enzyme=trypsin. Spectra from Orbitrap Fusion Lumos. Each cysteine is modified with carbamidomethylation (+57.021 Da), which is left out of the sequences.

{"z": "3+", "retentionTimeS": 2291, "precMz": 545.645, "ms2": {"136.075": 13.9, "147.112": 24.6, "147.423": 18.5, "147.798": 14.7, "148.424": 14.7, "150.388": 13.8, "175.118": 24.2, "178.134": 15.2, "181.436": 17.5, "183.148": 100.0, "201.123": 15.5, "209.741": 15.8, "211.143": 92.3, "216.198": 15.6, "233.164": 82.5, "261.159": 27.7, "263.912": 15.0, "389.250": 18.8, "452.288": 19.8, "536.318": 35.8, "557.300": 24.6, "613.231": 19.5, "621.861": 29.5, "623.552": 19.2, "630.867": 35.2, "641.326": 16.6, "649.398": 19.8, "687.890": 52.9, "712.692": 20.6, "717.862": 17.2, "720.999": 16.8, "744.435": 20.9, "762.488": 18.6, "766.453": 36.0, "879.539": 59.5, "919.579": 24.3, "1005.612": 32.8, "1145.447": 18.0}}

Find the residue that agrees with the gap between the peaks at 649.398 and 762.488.
Difference 113.090, in line with leucine or isoleucine (L/I) (residue mass 113.084).

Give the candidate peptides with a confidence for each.
FLGGPGTSGVLIFNKK (99%)

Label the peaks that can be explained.
147.11  y1
233.16  a2
261.16  b2
389.25  y3
536.32  y4
621.86  y12-H2O^2
630.87  y12^2
649.40  y5
687.89  y14^2
744.44  y15^2
762.49  y6
1005.61  y9

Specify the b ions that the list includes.
b2.

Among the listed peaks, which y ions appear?
y1, y3, y4, y5, y6, y9, y12, y14 and y15.

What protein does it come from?
Aminotransferase, class V (Fjoh_2795, A5FG50), residues 256 to 271.

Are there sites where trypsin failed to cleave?
Count: 1. Location: after K15.